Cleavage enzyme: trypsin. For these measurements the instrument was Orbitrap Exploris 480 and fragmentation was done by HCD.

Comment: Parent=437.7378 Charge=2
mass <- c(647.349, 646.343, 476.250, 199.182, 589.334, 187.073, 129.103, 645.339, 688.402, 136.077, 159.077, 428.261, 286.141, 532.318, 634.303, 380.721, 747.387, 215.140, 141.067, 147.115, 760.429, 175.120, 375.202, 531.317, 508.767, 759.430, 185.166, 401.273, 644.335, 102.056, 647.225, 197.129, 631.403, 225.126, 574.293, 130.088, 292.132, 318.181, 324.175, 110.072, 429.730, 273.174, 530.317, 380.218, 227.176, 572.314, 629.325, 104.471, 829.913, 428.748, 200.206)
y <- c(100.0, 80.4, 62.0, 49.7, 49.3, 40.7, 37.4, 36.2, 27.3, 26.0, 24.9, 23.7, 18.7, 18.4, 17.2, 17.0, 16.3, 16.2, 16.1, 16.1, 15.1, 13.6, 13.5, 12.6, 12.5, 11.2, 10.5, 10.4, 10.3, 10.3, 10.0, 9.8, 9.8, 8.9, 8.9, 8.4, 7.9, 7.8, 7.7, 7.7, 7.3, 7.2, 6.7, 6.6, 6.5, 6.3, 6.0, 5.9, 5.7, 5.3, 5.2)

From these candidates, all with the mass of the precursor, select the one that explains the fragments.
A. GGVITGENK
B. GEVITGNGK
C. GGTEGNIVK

B
Matches among the b and y ions: 3 for A, 8 for B and 3 for C.

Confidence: secure, 99%
Fragment assignments: 102.056: E immonium | 129.103: y1-H2O | 130.088: y1-NH3 | 147.115: y1 | 159.077: a2 | 187.073: b2 | 286.141: b3 | 318.181: y3 | 375.202: y4 | 476.250: y5 | 572.314: y6-NH3 | 589.334: y6 | 688.402: y7